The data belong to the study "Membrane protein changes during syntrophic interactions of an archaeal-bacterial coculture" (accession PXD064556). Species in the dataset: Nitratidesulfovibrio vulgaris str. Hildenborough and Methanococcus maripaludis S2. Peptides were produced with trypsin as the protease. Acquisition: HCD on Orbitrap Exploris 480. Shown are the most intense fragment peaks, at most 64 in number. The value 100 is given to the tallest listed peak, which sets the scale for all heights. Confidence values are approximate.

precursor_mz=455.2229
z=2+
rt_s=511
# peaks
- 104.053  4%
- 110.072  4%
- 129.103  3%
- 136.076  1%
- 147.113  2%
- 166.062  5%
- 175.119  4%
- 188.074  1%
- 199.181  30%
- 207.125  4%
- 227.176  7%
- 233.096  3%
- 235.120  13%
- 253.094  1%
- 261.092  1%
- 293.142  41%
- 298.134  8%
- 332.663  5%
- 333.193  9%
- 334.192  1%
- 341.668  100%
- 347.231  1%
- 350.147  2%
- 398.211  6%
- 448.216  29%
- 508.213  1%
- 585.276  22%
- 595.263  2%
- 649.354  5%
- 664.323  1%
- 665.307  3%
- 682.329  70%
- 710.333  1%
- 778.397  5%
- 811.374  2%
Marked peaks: 778.397 (y7); 649.354 (y6); 104.053 (immonium M); 129.103 (y1-H2O); 233.096 (a2); 147.113 (y1); 347.231 (y3); 261.092 (b2)
ID: MENSTSIK
How sure: 90%
Chemical formula: C36H64N10O15S
Mass error: +4.3 ppm
Taxon: Methanococcus maripaludis
Measured neutral mass: 908.431 Da